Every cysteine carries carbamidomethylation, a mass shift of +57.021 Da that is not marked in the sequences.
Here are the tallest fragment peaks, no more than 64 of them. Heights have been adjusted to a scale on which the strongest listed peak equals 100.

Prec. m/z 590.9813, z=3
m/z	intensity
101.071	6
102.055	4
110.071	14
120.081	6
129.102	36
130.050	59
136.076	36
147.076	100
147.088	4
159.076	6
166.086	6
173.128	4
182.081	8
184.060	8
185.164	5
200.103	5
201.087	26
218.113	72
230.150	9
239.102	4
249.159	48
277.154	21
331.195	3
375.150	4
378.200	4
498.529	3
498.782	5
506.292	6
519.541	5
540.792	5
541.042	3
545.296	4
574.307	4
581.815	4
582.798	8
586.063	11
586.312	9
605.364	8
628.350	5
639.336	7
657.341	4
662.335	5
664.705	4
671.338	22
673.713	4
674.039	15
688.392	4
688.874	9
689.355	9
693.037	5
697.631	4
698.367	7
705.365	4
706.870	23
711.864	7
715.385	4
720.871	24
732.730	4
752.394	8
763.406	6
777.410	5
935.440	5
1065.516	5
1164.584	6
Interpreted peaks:
ion	m/z
y1 +Q	147.076
y2 +A	218.113
y3 +I	331.195
b2 +YI	277.154
b3 +T	378.200
b4 +K	506.292
b5 +V	605.364
b6 +M[+15.9949]	752.394
b12++	671.338
b13++ +V	720.871
b14++ +I	777.410
y1-NH3	130.050
y2-H2O	200.103
y2-NH3	201.087
b12-H2O++	662.335
b13-H2O++	711.864
a2	249.159
internal SA	159.076
internal TK	230.150
internal SSAE	375.150
imm. Q	101.071
imm. E	102.055
imm. Y	136.076
Proposed sequence: YITKVM[+15.9949]SKSSAEVIAQ [99%]
Modified residues: oxidation on M6
Monoisotopic mass: 1769.9233 Da
Explained intensity: 63%
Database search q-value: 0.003
From protein: Dihydropyrimidinase-related protein 2 (DPYSL2, Q16555)
Residues: 251-266
Species: Homo sapiens
Measured neutral mass: 1769.922 Da

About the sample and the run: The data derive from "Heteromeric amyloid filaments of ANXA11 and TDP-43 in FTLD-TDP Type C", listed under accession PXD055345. organism=Homo sapiens. The sample: material: prefrontal cortex, sarkosyl-insoluble filament extract; clinical group: FTLD-TDP type C; extract: sarkosyl-insoluble, chymotrypsin digest; fraction: 4. Enzyme: chymotrypsin. Run on Q Exactive Plus, fragmented with HCD.